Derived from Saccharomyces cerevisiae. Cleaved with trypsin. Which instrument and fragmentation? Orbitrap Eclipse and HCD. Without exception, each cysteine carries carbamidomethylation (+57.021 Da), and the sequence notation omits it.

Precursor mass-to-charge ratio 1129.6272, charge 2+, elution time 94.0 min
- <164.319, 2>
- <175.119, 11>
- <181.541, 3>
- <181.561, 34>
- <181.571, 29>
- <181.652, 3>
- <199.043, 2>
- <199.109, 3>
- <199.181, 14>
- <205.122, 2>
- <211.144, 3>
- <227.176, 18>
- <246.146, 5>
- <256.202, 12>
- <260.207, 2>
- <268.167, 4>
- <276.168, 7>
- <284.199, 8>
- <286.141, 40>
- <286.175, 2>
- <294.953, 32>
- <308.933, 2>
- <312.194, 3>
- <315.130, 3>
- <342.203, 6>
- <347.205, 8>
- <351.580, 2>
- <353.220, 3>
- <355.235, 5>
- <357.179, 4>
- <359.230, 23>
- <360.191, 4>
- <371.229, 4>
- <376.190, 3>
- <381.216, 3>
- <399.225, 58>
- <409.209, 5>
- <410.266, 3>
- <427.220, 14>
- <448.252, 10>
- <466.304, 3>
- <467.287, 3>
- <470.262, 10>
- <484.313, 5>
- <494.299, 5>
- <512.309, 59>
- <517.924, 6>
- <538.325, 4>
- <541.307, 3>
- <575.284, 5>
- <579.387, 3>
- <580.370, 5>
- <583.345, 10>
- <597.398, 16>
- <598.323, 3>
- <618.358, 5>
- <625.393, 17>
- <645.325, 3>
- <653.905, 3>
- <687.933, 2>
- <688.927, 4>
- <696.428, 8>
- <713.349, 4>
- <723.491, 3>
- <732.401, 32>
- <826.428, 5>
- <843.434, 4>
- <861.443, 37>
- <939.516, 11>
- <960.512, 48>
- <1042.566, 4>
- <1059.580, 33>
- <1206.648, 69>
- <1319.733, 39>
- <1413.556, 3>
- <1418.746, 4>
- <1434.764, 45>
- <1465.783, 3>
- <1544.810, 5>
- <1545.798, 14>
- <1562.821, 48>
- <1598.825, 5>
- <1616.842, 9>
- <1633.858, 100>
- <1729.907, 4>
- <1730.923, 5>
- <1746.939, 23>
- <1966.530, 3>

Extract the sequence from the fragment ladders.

Precursor m/z = 1129.6272, charge = 2+, neutral mass = 2257.240 Da.

The y series is read from the C-terminus and starts from water plus a proton (19.018):
y1 175.119: +156.101 = R
y2 276.168: +101.049 = T
y3 347.205: +71.037 = A
y4 448.252: +101.047 = T
y(n) 618.358: +170.106 = perhaps A + V, or G + L/I (order unknown)
y(n) 732.401: +114.043 = N
y(n) 861.443: +129.042 = E
y(n) 960.512: +99.069 = V
y(n) 1059.580: +99.068 = V
y(n) 1206.648: +147.068 = F
y(n) 1319.733: +113.085 = L/I
y(n) 1434.764: +115.031 = D
y(n) 1562.821: +128.057 = Q
y(n) 1633.858: +71.037 = A
y(n) 1746.939: +113.081 = L/I
Difference between MH+ and the last y ion: 511.31 = a gap, not read here

b ladder (N-terminus first), start = proton (1.007):
b2 227.176: +226.169 = perhaps L/I + L/I
b3 342.203: +115.027 = D
b(n) 512.309: +170.106 = perhaps A + V, or G + L/I (order unknown)
b(n) 625.393: +113.084 = L/I
b(n) 696.428: +71.035 = A
b(n) 939.516: +243.088 = perhaps D + Q, or E + N, or G + W (order unknown)

Reading, N- to C-terminus: {226.169}D{170.106}LAQDLFVVEN{170.106}TATR (unresolved stretches are given as masses). L = Leu or Ile.

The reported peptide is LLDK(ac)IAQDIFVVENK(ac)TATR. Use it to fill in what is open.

Gap 226.169 -> LL (226.168)
Gap 170.106 -> K(ac) (170.106)
Gap 170.106 -> K(ac) (170.106)
The whole peptide comes to 2257.232 Da, against 2257.240 measured.

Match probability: 0.90
Interpreted peaks:
175.119  y1
199.181  a2
227.176  b2
256.202  int K(ac)I-28
276.168  y2
284.199  int K(ac)I
286.141  int DK(ac)
315.130  int AQD
342.203  b3
347.205  y3
355.235  int K(ac)IA
357.179  int QDI
376.190  int DIF
399.225  int LDK(ac)
448.252  y4
470.262  int DK(ac)IA
484.313  a4
494.299  b4-18
512.309  b4
597.398  a5
618.358  y5
625.393  b5
696.428  b6
732.401  y6
843.434  y7-18
861.443  y7
939.516  b8
960.512  y8
1042.566  b18(2+)
1059.580  y9
1206.648  y10
1319.733  y11
1434.764  y12
1544.810  y13-18
1545.798  y13-17
1562.821  y13
1616.842  y14-17
1633.858  y14
1729.907  y15-17
1730.923  y15-17+i
1746.939  y15